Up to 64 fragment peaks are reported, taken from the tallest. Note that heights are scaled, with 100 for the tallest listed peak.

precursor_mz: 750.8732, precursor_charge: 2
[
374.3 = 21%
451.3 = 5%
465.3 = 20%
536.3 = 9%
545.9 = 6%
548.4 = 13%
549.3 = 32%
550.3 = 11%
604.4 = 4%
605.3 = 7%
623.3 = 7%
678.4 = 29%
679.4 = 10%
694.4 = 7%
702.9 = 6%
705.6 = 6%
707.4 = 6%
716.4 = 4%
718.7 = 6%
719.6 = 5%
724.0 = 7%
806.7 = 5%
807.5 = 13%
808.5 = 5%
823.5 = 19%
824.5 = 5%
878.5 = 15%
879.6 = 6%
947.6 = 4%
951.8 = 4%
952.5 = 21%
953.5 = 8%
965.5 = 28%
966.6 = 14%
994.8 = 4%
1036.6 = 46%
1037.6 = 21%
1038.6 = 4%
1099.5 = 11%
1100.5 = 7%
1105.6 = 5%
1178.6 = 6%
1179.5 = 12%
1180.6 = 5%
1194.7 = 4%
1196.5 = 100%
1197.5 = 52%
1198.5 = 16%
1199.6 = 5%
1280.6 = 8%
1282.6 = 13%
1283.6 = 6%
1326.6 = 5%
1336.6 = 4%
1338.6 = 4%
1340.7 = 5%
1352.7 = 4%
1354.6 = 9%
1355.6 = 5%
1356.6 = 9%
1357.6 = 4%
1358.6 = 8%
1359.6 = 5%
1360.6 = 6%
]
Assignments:
b1 465.3
b2 536.3
y4 549.3
y4 13C 550.3
b3-H2O 605.3
b3 623.3
y5 678.4
y5 13C 679.4
b4 694.4
y6 807.5
y6 13C 808.5
b5 823.5
b5 13C 824.5
y7 878.5
y7 13C 879.6
y8-H2O 947.6
b6 952.5
b6 13C 953.5
y8 965.5
y8 13C 966.6
y9 1036.6
y9 13C 1037.6
b7 1099.5
b7 13C 1100.5
b9 1326.6
Top hit: [+304.2054]-C[+57.0215]ASAEEFVQR - 0.99
Modifications: an iTRAQ 8-plex tag on the N-terminus and carbamidomethylation on C1
Elemental formula: C56[13C]7H101N18[15N]O21S
Calculated mass: 1499.7345 Da
Mass error: -1.8 ppm
Explained intensity: 47%
Cleavages seen: 8 of 9
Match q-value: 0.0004
Precursor neutral mass: 1499.732 Da
Order not shown by the fragments: V8-Q9

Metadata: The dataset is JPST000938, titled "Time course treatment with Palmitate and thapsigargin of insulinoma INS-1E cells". The sample was sourced from Rattus rattus. Sample conditions: material: INS-1E insulinoma cells; strain: INS-1E. The protease used was trypsin. Mass spectrometer: LTQ Orbitrap Velos. Fragmentation method: CID. Expect fragment mass errors of up to 0.5 m/z.